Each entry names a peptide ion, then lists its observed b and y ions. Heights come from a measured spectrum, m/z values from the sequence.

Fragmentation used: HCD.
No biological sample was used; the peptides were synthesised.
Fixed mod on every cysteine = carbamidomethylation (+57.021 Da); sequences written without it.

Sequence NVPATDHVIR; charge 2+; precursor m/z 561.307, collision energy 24
175.12 1 "y(1)"
214.12 11 "b(2)"
288.20 1 "y(2)"
311.17 1 "b(3)"
370.71 1 "y(6)^2+"
382.21 1 "b(4)"
387.27 1 "y(3)"
406.22 1 "y(7)^2+"
454.75 100 "y(8)^2+"
504.29 1 "y(9)^2+"
524.33 1 "y(4)"
598.28 1 "b(6)"
639.36 1 "y(5)"
740.40 2 "y(6)"
811.44 1 "y(7)"
834.41 1 "b(8)"
908.49 33 "y(8)"
947.49 1 "b(9)"

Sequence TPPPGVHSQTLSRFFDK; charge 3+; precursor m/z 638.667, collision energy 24
147.11 3 "y(1)"
199.11 25 "b(2)"
262.14 1 "y(2)"
296.16 4 "b(3)"
451.23 1 "b(9)^2+"
507.27 1 "y(8)^2+"
549.30 1 "b(6)"
556.28 1 "y(4)"
558.30 1 "b(11)^2+"
614.82 2 "y(10)^2+"
683.35 1 "y(11)^2+"
761.39 2 "y(13)^2+"
799.41 1 "y(6)"
809.92 18 "y(14)^2+"
858.45 100 "y(15)^2+"
884.44 2 "b(16)^2+"
906.97 2 "y(16)^2+"
1013.54 1 "y(8)"

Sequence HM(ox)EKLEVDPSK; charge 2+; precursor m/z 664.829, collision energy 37
147.11 24 "y(1)"
234.14 35 "y(2)"
285.10 15 "b(2)"
331.20 100 "y(3)"
392.69 2 "b(6)^2+"
414.14 4 "b(3)"
442.22 2 "b(7)^2+"
446.22 10 "y(4)"
499.73 2 "b(8)^2+"
542.24 4 "b(4)"
545.29 5 "y(5)"
548.26 1 "b(9)^2+"
591.78 1 "b(10)^2+"
596.30 2 "y(10)^2+"
655.32 2 "b(5)"
674.34 5 "y(6)"
784.37 5 "b(6)"
787.42 6 "y(7)"
883.43 3 "b(7)"
915.51 5 "y(8)"
998.46 10 "b(8)"
1044.56 8 "y(9)"
1191.59 1 "y(10)"

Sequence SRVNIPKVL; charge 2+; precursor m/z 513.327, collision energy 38
132.10 6 "y(1)"
229.13 1 "b(4)^2+"
231.17 9 "y(2)"
244.14 3 "b(2)"
285.67 1 "b(5)^2+"
334.20 2 "b(6)^2+"
343.21 1 "b(3)"
359.27 2 "y(3)"
447.78 28 "b(8)^2+"
456.32 3 "y(4)"
457.25 40 "b(4)"
570.34 100 "b(5)"
667.39 2 "b(6)"
795.48 43 "b(7)"

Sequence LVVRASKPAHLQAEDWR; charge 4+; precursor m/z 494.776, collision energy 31
175.12 15 "y(1)"
213.16 16 "b(2)"
361.20 100 "y(2)"
434.27 11 "b(12)^3+"
476.23 8 "y(3)"
527.76 8 "y(8)^2+"
530.32 29 "b(10)^2+"
539.30 11 "b(15)^3+"
555.63 5 "y(14)^3+"
563.28 6 "y(9)^2+"
586.87 11 "b(11)^2+"
588.65 94 "y(15)^3+"
605.27 11 "y(4)"
611.80 26 "y(10)^2+"
621.67 68 "y(16)^3+"
676.30 29 "y(5)"
686.41 6 "b(13)^2+"
754.49 7 "b(7)"
804.36 15 "y(6)"
917.45 9 "y(7)"

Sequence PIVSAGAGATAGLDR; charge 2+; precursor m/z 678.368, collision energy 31
175.12 17 "y(1)"
211.14 100 "b(2)"
290.15 2 "y(2)"
310.21 42 "b(3)"
397.24 15 "b(4)"
403.23 1 "y(3)"
460.25 6 "y(4)"
468.28 7 "b(5)"
523.76 2 "y(12)^2+"
525.30 5 "b(6)"
531.29 4 "y(5)"
573.30 5 "y(13)^2+"
596.34 5 "b(7)"
632.34 11 "y(6)"
653.36 2 "b(8)"
703.37 8 "y(7)"
760.39 38 "y(8)"
831.43 18 "y(9)"
888.45 69 "y(10)"
953.51 2 "b(12)"
959.49 32 "y(11)"
1046.52 80 "y(12)"
1145.59 65 "y(13)"
1258.68 5 "y(14)"

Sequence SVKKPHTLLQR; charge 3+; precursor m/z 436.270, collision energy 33
175.12 46 "y(1)"
187.11 23 "b(2)"
303.18 12 "y(2)"
339.21 8 "b(6)^2+"
384.23 28 "y(6)^2+"
389.73 4 "b(7)^2+"
416.26 46 "y(3)"
432.76 76 "y(7)^2+"
496.80 29 "y(8)^2+"
529.35 48 "y(4)"
560.85 39 "y(9)^2+"
630.39 93 "y(5)"
767.45 27 "y(6)"
864.51 100 "y(7)"

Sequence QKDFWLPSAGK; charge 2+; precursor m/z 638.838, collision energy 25
147.11 3 "y(1)"
204.13 11 "y(2)"
257.16 5 "b(2)"
275.17 5 "y(3)"
362.20 5 "y(4)"
372.19 7 "b(3)"
459.26 100 "y(5)"
519.26 2 "b(4)"
572.34 40 "y(6)"
574.81 12 "y(10)^2+"
705.34 4 "b(5)"
758.42 30 "y(7)"
818.42 10 "b(6)"
905.49 20 "y(8)"
1002.50 1 "b(8)"
1020.51 57 "y(9)"
1073.54 2 "b(9)"
1148.61 4 "y(10)"

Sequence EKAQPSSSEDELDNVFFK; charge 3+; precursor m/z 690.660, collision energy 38
147.11 63 "y(1)"
258.14 20 "b(2)"
294.18 94 "y(2)"
329.18 18 "b(3)"
441.25 100 "y(3)"
457.24 32 "b(4)"
540.32 19 "y(4)"
654.36 37 "y(5)"
728.36 2 "b(7)"
769.39 76 "y(6)"
815.37 6 "b(15)^2+"
815.39 6 "b(8)"
882.47 40 "y(7)"
944.43 6 "b(9)"
1011.51 9 "y(8)"
1059.46 17 "b(10)"
1126.54 13 "y(9)"
1188.50 7 "b(11)"
1255.58 2 "y(10)"

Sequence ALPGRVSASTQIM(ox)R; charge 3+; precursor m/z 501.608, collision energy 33
175.12 5 "y(1)"
185.13 12 "b(2)"
282.15 1 "y(4)^2+"
322.15 4 "y(2)"
332.68 3 "y(5)^2+"
435.24 13 "y(3)"
563.30 10 "y(4)"
611.32 7 "y(11)^2+"
659.85 100 "y(12)^2+"
664.34 4 "y(5)"
751.38 2 "y(6)"
1008.51 1 "y(9)"

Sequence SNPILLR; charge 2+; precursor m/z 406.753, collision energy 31
175.12 16 "y(1)"
202.08 25 "b(2)"
288.20 10 "y(2)"
299.14 1 "b(3)"
306.22 44 "y(5)^2+"
401.29 56 "y(3)"
514.37 35 "y(4)"
611.42 100 "y(5)"
725.47 1 "y(6)"

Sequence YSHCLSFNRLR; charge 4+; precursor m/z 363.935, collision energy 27
175.12 13 "y(1)"
194.58 1 "b(3)^2+"
279.68 1 "y(4)^2+"
288.20 3 "y(2)"
353.21 10 "y(5)^2+"
396.73 32 "y(6)^2+"
401.55 39 "y(9)^3+"
430.56 61 "y(10)^3+"
453.27 20 "y(7)^2+"
533.28 100 "y(8)^2+"
601.81 4 "y(9)^2+"
792.45 1 "y(6)"

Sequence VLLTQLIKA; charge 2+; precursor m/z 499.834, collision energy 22
213.16 58 "b(2)"
218.15 22 "y(2)"
286.69 1 "y(5)^2+"
326.24 9 "b(3)"
331.23 4 "y(3)"
337.22 1 "y(6)^2+"
393.76 9 "y(7)^2+"
427.29 3 "b(4)"
444.32 3 "y(4)"
450.30 4 "y(8)^2+"
455.31 5 "b(8)^2+"
555.35 3 "b(5)"
572.38 6 "y(5)"
668.43 10 "b(6)"
673.42 31 "y(6)"
781.52 16 "b(7)"
786.51 100 "y(7)"
899.59 13 "y(8)"
909.61 1 "b(8)"